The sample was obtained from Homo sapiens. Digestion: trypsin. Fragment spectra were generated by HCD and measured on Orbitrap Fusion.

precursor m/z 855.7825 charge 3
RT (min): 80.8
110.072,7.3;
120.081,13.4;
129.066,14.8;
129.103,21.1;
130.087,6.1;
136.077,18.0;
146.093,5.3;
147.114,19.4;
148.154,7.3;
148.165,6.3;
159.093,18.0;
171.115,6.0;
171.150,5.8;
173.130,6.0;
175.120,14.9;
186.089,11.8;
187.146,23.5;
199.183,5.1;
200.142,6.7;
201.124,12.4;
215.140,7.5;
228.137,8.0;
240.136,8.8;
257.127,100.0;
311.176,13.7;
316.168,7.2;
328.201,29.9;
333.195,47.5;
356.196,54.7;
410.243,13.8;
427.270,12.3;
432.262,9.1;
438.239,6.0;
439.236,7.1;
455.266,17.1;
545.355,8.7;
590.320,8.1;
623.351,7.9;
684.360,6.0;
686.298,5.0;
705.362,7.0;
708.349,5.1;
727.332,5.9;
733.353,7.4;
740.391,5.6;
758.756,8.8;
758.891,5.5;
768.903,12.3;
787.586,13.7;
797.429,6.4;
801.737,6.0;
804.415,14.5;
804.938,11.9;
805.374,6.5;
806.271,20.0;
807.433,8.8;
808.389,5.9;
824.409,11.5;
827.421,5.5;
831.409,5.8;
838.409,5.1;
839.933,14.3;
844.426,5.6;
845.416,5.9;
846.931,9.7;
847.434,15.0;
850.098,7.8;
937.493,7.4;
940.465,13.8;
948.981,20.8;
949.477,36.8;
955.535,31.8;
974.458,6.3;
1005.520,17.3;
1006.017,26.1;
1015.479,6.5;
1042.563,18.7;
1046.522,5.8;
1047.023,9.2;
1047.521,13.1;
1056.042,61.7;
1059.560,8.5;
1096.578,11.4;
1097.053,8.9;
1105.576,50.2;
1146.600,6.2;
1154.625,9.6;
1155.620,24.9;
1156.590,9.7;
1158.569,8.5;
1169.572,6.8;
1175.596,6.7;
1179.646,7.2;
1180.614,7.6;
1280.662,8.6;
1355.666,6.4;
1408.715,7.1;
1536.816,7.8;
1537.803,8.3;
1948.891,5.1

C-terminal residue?
K (lysine).

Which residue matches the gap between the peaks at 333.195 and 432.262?
Subtraction gives 99.067, which matches the residue mass of valine (V) (99.068).

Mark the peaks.
y1 +K 147.114
y2 +W 333.195
y3 +V 432.262
y4 +L 545.355
y8 955.535
y9 +S 1042.563
y10 +H 1179.646
y10²⁺ 590.320
y11 +T 1280.662
y13 +GA 1408.715
y14²⁺ +A 740.391
y15 +G 1536.816
y15²⁺ 768.903
y16²⁺ +A 804.415
y17²⁺ +A 839.933
y18²⁺ +W[Dioxidation] 948.981
y19²⁺ +I 1005.520
y20²⁺ +T 1056.042
y21²⁺ +V 1105.576
b2 +AG 129.066
b3 +Q 257.127
b4 +V 356.196
b5 +V 455.266
y1-H2O 129.103
y1-NH3 130.087
y2-NH3 316.168
y18-NH3²⁺ 940.465
y20-H2O²⁺ 1047.023
y20-NH3²⁺ 1047.521
y21-H2O²⁺ 1096.578
y21-NH3²⁺ 1097.053
y22-NH3²⁺ 1146.600
b5-NH3 438.239
b18-H2O²⁺ 845.416
a4 328.201
a5 427.270
parent-NH3³⁺ 850.098
internal-VT-CO 173.130
internal-GQ 186.089
internal-TI-CO 187.146
internal-QV-CO 200.142
internal-VT 201.124
internal-TI 215.140
internal-QV 228.137
H immonium 110.072
W immonium 159.093
y18²⁺ 13C 949.477
y19²⁺ 13C 1006.017

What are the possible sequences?
AGQVVTIW[Dioxidation]AAGAGATHSPPTDLVWK
Reliability: probable, 90%

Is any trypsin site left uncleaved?
Missed cleavages: none.